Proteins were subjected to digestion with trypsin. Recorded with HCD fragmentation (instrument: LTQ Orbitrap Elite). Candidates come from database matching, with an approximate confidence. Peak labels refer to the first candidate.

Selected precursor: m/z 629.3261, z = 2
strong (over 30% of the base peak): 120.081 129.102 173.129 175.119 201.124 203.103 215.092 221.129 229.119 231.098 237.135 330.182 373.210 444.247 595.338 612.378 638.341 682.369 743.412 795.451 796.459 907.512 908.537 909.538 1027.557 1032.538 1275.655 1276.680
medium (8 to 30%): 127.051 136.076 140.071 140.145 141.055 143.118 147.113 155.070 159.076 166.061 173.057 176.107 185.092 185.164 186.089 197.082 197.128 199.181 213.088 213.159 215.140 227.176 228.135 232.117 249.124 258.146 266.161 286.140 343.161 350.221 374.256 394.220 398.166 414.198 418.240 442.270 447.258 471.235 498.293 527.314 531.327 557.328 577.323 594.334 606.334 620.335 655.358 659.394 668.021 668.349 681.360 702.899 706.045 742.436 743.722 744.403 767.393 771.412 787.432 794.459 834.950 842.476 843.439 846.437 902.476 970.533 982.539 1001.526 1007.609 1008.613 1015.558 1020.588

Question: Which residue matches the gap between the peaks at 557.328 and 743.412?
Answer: Delta = 186.084; match: tryptophan (W) (residue mass 186.079).

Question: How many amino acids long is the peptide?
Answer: It contains 12 residues.

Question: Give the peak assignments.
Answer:
147.113 → y1 +K
373.210 → y3 +PE
444.247 → y4 +A
557.328 → y5 +L
743.412 → y6 +W
842.476 → y7 +V
970.533 → y9 +GA
1027.557 → y10 +G
231.098 → b2 +TE
129.102 → y1-H2O
258.146 → y2-H2O
213.088 → b2-H2O
398.166 → b5-H2O
203.103 → a2
186.089 → internal-GGA
228.135 → internal-GAV

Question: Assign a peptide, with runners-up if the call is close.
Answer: TEGGAVWLAPEK - secure, 99%

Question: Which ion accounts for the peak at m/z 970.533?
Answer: The ion y9 gives the peak at m/z 970.533; it corresponds to the last 9 residues (GAVWLAPEK), charge 1+.

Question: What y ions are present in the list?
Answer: y1, y3, y4, y5, y6, y7, y9 and y10.

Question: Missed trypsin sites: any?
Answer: No.

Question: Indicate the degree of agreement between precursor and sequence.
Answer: The theoretical value, m/z 629.3273, yields a relative error of -2.0 ppm.